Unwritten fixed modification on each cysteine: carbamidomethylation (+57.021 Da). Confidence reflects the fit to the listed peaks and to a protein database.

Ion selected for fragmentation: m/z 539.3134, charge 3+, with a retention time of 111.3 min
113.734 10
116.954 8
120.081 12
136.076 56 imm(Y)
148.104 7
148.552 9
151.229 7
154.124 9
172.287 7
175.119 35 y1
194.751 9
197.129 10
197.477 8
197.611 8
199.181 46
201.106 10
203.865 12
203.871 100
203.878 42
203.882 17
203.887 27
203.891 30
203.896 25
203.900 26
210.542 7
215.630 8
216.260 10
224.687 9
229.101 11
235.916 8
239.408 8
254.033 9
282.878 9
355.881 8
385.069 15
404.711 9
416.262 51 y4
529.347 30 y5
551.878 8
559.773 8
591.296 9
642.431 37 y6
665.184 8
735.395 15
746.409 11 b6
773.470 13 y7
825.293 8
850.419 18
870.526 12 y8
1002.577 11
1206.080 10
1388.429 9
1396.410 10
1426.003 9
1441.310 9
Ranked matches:
1) QLDILYPMILAVAR (prob. 90%)
Mods: none; Chemical formula: C75H126N18O19S; Theoretical neutral mass: 1614.9167 Da; Intensity explained: 26%; Measured neutral mass: 1614.918 Da

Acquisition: Protein cleavage by trypsin. Acquisition instrument: Q Exactive.